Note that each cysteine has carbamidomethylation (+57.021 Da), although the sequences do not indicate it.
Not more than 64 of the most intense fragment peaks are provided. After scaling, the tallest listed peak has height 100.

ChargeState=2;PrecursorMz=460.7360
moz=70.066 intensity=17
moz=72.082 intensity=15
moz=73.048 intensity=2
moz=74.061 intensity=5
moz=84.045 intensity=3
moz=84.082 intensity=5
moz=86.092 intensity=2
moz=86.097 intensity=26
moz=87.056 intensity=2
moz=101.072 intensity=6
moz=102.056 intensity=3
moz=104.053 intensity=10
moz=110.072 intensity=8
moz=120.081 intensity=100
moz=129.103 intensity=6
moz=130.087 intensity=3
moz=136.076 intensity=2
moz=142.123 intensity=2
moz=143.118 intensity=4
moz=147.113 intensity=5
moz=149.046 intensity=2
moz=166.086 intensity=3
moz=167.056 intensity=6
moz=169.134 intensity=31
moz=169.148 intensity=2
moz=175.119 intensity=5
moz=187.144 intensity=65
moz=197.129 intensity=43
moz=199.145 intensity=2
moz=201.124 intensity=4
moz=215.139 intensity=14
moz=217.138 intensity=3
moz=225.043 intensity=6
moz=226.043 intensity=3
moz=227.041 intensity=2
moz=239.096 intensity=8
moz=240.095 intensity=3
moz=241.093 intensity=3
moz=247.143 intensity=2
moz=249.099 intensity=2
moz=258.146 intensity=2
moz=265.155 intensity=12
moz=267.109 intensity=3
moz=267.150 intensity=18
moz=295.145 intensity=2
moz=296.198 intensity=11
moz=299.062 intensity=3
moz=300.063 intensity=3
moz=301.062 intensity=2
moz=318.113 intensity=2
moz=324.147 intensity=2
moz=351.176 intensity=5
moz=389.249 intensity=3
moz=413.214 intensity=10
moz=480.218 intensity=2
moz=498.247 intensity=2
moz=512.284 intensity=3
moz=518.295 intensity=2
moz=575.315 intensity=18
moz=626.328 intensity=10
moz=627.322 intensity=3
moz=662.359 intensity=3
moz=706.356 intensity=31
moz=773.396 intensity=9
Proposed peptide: FFNVHEK
Estimated probability: 75%
Annotated peaks: imm. F (120.081); a2 (267.150); imm. V (72.082); y5 (626.328); y3 (413.214); y6 (773.396); imm. H (110.072); y1-H2O (129.103); y1 (147.113); int(NVH) (351.176); imm. K-NH3 (84.082); imm. E (102.056); imm. E-H2O (84.045); y1-NH3 (130.087); y4 (512.284); b2 (295.145); int(NVHE) (480.218); imm. N (87.056); y2-H2O (258.146); int(FNVH) (498.247)

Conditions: Peptides were generated by digestion with trypsin. Ions fragmented via HCD.